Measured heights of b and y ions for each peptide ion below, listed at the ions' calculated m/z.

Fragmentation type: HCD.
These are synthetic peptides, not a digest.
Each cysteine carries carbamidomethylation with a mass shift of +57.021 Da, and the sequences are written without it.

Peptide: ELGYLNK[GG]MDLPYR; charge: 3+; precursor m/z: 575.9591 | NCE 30
[175.119,120] y1
[218.121,130] y3 2+
[243.134,90] b2
[300.155,30] b3
[338.182,80] y2
[435.235,999] y3
[518.766,130] y7 2+
[548.319,490] y4
[575.787,150] y8 2+
[632.329,150] y9 2+
[663.346,689] y5
[690.346,100] b6
[713.861,50] y10 2+
[742.372,160] y11 2+
[794.387,450] y6
[1036.524,70] y7

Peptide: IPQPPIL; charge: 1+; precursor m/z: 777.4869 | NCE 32
[211.144,80] b2
[339.203,50] b3
[342.239,110] y3
[436.255,60] b4
[439.292,999] y4
[533.308,10] b5
[646.392,40] b6
[664.403,50] y6

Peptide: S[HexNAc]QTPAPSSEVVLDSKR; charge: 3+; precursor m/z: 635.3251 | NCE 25
[175.119,10] y1
[390.246,60] y3
[505.273,20] y4
[608.830,190] y11 2+
[618.357,40] y5
[644.349,50] y12 2+
[692.875,999] y13 2+
[717.425,30] y6
[743.399,480] y14 2+
[1032.568,20] y9
[1216.653,180] y11
[1287.690,10] y12
[1384.743,140] y13
[1485.791,20] y14

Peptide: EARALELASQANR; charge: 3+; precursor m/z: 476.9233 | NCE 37
[175.119,190] y1
[288.148,20] y5 2+
[289.162,80] y2
[357.188,60] b3
[360.199,380] y3
[428.225,50] b4
[488.258,240] y4
[541.309,210] b5
[575.290,739] y5
[646.327,350] y6
[670.352,999] b6
[759.411,60] y7
[783.436,250] b7
[854.473,60] b8

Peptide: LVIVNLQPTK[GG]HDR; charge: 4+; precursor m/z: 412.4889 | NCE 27
[175.119,60] y1
[213.160,200] b2
[289.819,20] y6 3+
[290.146,40] y2
[326.244,110] b3
[335.175,20] y4 2+
[385.699,60] y5 2+
[425.312,50] b4
[427.205,80] y3
[434.225,999] y6 2+
[498.254,10] y7 2+
[539.355,160] b5
[554.797,30] y8 2+
[611.818,100] y9 2+
[652.439,40] b6
[661.352,80] y10 2+
[669.343,80] y4
[770.390,90] y5
[867.443,150] y6
[995.502,20] y7